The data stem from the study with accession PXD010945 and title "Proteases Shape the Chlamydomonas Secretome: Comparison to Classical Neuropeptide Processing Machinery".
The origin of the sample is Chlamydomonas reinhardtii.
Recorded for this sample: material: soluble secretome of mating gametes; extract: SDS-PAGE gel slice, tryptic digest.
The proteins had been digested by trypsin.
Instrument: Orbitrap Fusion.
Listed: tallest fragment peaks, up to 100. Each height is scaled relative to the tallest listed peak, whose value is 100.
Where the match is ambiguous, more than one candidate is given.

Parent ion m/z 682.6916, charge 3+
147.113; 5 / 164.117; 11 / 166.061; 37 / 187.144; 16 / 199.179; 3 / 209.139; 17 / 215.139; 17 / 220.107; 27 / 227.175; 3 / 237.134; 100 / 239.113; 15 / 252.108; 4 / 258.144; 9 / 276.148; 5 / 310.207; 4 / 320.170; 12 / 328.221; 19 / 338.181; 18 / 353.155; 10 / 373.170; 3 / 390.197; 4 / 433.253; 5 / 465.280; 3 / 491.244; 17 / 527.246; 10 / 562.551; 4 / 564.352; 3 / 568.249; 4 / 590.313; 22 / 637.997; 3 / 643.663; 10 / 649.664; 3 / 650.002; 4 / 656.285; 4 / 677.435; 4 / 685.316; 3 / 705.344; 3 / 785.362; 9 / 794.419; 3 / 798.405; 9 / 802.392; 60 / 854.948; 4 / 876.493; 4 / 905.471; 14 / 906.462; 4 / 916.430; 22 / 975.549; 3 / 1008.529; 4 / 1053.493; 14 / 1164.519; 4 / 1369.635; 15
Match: VHTILISTQHNPDVTNEK, probability 0.99
Molecular formula: C88H144N26O30
Theoretical neutral mass: 2045.0542 Da
Precursor mass error: -0.6 ppm
Matched intensity: 78%
Cleavages seen: 14 of 17
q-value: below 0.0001
Protein match: S-adenosylmethionine synthase (METM, A8HYU5)
Position in protein: 191-208
Organism: Chlamydomonas reinhardtii
Order not shown by the fragments: S7-Q9, N16-E17
Annotated peaks:
m/z 147.11: y1
m/z 187.14: int(TI-28)
m/z 199.18: int(IL-28)
m/z 209.14: a2
m/z 215.14: int(TI)
m/z 227.18: int(IL)
m/z 237.13: b2
m/z 239.11: int(HT)
m/z 252.11: int(HN)
m/z 258.14: y2-18
m/z 320.17: b3-18
m/z 328.22: int(TIL)
m/z 338.18: b3
m/z 373.17: y3-17
m/z 390.20: y3
m/z 465.28: int(HTIL)
m/z 491.24: y4
m/z 527.25: y9^2
m/z 564.35: b5
m/z 590.31: y5
m/z 649.66: y17^3
m/z 650.00: y17^3+i
m/z 656.29: int(PDVTNE)
m/z 677.44: b6
m/z 685.32: y12^2
m/z 705.34: y6
m/z 785.36: y7-17
m/z 798.41: y14^2
m/z 802.39: y7
m/z 854.95: y15^2
m/z 905.47: y16^2
m/z 916.43: y8
m/z 975.55: b9-18
m/z 1053.49: y9
m/z 1164.52: y10-17
m/z 1369.64: y12